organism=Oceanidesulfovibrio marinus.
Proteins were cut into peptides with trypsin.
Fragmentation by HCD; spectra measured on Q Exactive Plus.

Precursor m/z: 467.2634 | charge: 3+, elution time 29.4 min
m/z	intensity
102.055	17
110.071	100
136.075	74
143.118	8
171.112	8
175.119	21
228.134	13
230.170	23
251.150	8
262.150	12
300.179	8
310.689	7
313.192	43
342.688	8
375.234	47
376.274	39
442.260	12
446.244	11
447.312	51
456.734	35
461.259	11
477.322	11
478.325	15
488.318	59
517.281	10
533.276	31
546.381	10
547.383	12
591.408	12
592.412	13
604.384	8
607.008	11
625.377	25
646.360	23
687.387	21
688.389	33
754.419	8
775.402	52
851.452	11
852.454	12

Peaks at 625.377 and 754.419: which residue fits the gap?
Observed 129.042, residue mass 129.043, matched to glutamate (E).

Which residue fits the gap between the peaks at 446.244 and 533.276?
The difference is 87.032, which corresponds to serine (S), residue mass 87.032.

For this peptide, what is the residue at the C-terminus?
Arginine, symbol R.

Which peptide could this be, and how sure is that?
#1 [+229.1629]-SESLEHLISR (99%)

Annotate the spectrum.
110.071 imm H
488.318 y4
775.402 b5
375.234 y3
313.192 y5 2+
456.734 b6 2+
533.276 b3
625.377 y5
646.360 b4
230.170 intact tag
175.119 y1
102.055 imm E
262.150 y2
461.259 precursor-H2O 3+
446.244 b2
754.419 y6
251.150 int. HL

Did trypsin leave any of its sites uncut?
None present.

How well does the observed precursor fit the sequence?
With a calculated m/z of 467.2629, the error comes to +1.0 ppm.

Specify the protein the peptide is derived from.
V/A-type H+-transporting ATPase subunit E (E8L03_09905, A0ABX6NF81), residues 2 to 11; the same sequence is also encoded elsewhere (other genes: 1).